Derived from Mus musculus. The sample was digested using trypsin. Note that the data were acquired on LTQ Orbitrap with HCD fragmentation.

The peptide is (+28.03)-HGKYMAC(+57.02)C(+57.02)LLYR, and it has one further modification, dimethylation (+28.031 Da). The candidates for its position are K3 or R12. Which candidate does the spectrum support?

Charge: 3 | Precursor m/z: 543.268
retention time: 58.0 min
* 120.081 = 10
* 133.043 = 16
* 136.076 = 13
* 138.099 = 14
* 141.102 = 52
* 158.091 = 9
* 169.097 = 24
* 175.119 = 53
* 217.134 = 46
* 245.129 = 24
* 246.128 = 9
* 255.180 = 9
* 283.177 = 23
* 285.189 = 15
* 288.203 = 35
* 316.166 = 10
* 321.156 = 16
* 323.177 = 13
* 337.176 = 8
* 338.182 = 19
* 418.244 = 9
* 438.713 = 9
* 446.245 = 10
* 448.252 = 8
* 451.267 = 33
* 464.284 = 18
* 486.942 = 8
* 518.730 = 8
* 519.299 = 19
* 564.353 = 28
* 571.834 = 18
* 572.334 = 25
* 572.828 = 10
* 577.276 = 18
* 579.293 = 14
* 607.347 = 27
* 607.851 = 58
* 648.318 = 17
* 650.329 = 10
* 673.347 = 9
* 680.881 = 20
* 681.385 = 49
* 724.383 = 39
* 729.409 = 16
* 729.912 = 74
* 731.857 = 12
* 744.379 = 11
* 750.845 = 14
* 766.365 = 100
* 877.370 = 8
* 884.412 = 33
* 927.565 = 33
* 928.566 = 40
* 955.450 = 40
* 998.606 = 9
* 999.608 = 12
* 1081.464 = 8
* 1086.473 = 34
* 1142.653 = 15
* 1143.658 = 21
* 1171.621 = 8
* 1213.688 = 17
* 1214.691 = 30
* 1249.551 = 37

So it is K3: (+28.03)-HGK(+28.03)YMAC(+57.02)C(+57.02)LLYR. Compatible with y1 at 175.119, y5 at 724.383 and y7 at 955.450: K3. Not compatible: R12.

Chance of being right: 0.90
Interpreted peaks: 175.119: y1; 955.450: y7; 724.383: y5; 1249.551: y9; 884.412: y6; 451.267: y3; 564.353: y4; 338.182: y2; 133.043: imm. C(cam); 321.156: y2-NH3; 136.076: imm. Y; 731.857: y11^2; 744.379: b6; 673.347: b5; 158.091: y1-NH3; 337.176: b5^2